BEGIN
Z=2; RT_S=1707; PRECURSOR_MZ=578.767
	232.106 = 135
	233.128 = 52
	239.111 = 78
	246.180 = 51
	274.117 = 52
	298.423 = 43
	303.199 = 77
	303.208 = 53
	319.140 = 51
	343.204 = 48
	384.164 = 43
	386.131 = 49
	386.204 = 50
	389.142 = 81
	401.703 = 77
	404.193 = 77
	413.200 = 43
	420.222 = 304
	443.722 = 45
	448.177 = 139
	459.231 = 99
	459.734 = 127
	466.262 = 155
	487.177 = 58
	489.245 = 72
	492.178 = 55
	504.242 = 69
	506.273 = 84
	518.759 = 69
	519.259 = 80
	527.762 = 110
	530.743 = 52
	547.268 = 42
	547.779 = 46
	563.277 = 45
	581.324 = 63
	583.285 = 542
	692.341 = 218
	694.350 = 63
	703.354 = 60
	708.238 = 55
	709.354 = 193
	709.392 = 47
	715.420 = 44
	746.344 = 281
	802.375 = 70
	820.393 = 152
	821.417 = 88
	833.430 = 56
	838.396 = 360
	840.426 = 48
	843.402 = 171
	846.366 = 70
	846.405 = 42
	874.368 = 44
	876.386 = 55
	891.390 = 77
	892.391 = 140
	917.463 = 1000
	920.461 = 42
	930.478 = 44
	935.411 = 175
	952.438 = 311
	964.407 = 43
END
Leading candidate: (cam)-FNEENYGVK [high]
Mods: carbamidomethylation on the N-terminus
Elemental formula: C51H73N13O18
Calculated monoisotopic mass: 1155.5197 Da
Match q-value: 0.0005
Source protein: Ataxin-2-like protein (ATXN2L, Q8WWM7)
Residues: 259-267
Species: Homo sapiens
Order not shown by the fragments: E4-N5, V8-K9
Labelled peaks: 246.18: y2 | 303.20: y3 | 319.14: b2 | 448.18: b3 | 466.26: y4 | 487.18: int(NEEN) | 563.28: y5-NH3 | 709.35: y6 | 820.39: y7-H2O | 838.40: y7 | 935.41: y8-NH3 | 952.44: y8

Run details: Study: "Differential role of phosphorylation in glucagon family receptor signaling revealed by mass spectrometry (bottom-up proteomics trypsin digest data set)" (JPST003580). The sample material stems from Homo sapiens. Experimental condition: strain: FreeStyle 293-F; material: cells; treatment: biotinylated GCGR antagonist; dose: 1 µM; time: 10 min. Proteins were subjected to digestion with trypsin.